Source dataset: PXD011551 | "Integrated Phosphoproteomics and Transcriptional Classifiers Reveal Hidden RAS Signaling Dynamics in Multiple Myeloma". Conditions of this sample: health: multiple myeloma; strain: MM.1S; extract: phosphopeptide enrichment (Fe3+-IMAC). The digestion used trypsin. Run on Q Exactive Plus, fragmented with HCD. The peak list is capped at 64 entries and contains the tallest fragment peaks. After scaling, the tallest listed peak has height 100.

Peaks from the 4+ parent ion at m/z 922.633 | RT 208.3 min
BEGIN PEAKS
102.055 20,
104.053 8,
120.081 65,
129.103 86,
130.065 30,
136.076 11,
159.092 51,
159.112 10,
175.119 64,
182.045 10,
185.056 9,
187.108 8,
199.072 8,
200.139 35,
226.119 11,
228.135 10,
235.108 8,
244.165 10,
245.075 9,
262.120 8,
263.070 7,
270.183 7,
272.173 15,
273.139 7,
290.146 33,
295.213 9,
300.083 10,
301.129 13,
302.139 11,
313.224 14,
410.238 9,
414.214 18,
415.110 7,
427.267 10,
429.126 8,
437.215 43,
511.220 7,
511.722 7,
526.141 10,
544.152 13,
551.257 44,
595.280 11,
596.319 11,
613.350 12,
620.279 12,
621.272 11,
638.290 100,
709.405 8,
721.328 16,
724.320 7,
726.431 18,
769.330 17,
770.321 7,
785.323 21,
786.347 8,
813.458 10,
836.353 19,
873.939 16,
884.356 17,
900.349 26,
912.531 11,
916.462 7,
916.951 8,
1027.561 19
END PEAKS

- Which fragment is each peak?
  175.119 = y1+ +R, 290.146 = y2+ +D, 437.215 = y3+ +F, 551.257 = y4+ +N, 638.290 = y5+ +S, 785.323 = y6+ +M(+15.99), 900.349 = y7+ +D, 200.139 = b2+ +AK, 313.224 = b3+ +L, 427.267 = b4+ +N, 613.350 = b5+ +W, 726.431 = b6+ +L, 813.458 = b7+ +S, 912.531 = b8+ +V, 1027.561 = b9+ +D, 916.462 = b15++, 620.279 = y5-H2O+, 721.328 = y6-CH4SO+, 836.353 = y7-CH4SO+, 295.213 = b3-H2O+, 410.238 = b4-NH3+, 596.319 = b5-NH3+, 709.405 = b6-NH3+, 159.112 = internal SV-CO, 187.108 = internal SV, 228.135 = internal LN, 245.075 = internal ED, 262.120 = internal FN, 263.070 = internal DM(+15.99), 301.129 = internal NW, 414.214 = internal LNW, 102.055 = imm. E, 104.053 = imm. M, 120.081 = imm. F, 159.092 = imm. W

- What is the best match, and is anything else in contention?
  AKLNWLSVDFNNWKDWEDDS(+79.97)DEDM(+15.99)SNFDR, probability 95%